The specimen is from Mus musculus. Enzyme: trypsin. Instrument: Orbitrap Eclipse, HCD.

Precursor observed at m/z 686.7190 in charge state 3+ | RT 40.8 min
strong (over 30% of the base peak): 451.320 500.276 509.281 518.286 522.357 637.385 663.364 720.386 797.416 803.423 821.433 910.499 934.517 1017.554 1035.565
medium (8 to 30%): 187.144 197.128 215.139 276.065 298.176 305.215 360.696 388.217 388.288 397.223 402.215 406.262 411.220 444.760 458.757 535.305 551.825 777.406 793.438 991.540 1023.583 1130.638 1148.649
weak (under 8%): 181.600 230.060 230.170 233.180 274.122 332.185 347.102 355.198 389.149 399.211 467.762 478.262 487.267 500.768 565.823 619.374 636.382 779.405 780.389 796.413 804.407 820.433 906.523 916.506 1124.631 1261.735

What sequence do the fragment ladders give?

Since the precursor at m/z 686.7190 has charge 3+, its neutral mass is 2057.135 Da.

y fragments, read from the C-terminus, starting with one water and one proton (19.018):
y1 451.320: +432.302 = K(+304.21)
y2 522.357: +71.037 = A
y3 637.385: +115.028 = D
y4 797.416: +160.031 = C(+57.02)
y5 910.499: +113.083 = L/I
y6 1023.583: +113.084 = L/I
y7 1124.631: +101.048 = T
Subtracting the last y ion from MH+: 933.51 = residues not identified by this step

Series: b; read from: N-terminus; start: a proton (1.007):
b1 406.262: +405.255 = T with the terminal +304.21
b2 535.305: +129.043 = E
b3 663.364: +128.059 = Q
b4 720.386: +57.022 = G
b5 821.433: +101.047 = T
b6 934.517: +113.084 = L/I
b7 1035.565: +101.048 = T
b8 1148.649: +113.084 = L/I
b9 1261.735: +113.086 = L/I

Peptide: (+304.21)-TEQGTLTLLC(+57.02)DAK(+304.21) | calculated mass: 2057.132 Da. Caveat: nothing in these steps tells L from I.

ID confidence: 99%
Explained peaks: 187.144 (int. TL-CO), 197.128 (int. TL-H2O), 215.139 (int. TL), 274.122 (int. LC(+57.02)), 276.065 (int. C(+57.02)D), 305.215 (cleaved tag), 347.102 (int. C(+57.02)DA), 389.149 (int. LC(+57.02)D), 399.211 (y4^2), 406.262 (b1), 451.320 (y1), 522.357 (y2), 535.305 (b2), 619.374 (y3-H2O), 637.385 (y3), 663.364 (b3), 720.386 (b4), 779.405 (y4-H2O), 780.389 (y4-NH3), 793.438 (a5), 797.416 (y4), 803.423 (b5-H2O), 804.407 (b5-NH3), 821.433 (b5), 906.523 (a6), 910.499 (y5), 916.506 (b6-H2O), 934.517 (b6), 1017.554 (b7-H2O), 1023.583 (y6), 1035.565 (b7), 1124.631 (y7), 1130.638 (b8-H2O), 1148.649 (b8), 1261.735 (b9)